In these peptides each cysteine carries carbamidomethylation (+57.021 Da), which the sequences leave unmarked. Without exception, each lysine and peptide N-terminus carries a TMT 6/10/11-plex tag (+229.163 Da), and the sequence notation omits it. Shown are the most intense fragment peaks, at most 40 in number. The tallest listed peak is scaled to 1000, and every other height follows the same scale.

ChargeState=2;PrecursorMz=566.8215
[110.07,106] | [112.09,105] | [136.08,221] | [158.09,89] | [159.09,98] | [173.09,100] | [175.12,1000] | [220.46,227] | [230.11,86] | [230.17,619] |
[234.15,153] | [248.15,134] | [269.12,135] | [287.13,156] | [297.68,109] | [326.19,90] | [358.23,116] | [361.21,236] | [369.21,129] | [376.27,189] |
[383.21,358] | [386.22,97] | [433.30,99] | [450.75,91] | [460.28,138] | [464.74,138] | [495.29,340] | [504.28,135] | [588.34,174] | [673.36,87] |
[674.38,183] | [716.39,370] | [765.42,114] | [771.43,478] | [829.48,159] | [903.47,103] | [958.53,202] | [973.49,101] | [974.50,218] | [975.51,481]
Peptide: MVQAGIER
Reliability: 99%
Formula: C45[13C]4H86N13[15N]O14S | Matched intensity: 41% | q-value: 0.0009 | Neutral mass: 1131.628 Da | Peptide ends: one end was not made by the enzyme | Stretches of unproven order: A4-G5
Assigned peaks: y1 175.12, whole tag 230.17, b5 716.39, b1 361.21, b7 958.53, b3 588.34, b6 829.48, y2-NH3 287.13, b2 460.28, imm R-NH3 112.09, y1-NH3 158.09, y6 673.36

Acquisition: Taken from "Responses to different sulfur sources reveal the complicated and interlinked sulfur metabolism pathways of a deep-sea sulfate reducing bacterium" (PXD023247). Organism of origin: Oceanidesulfovibrio marinus. The proteins had been digested by trypsin. MS instrument: Q Exactive Plus | fragmentation: HCD.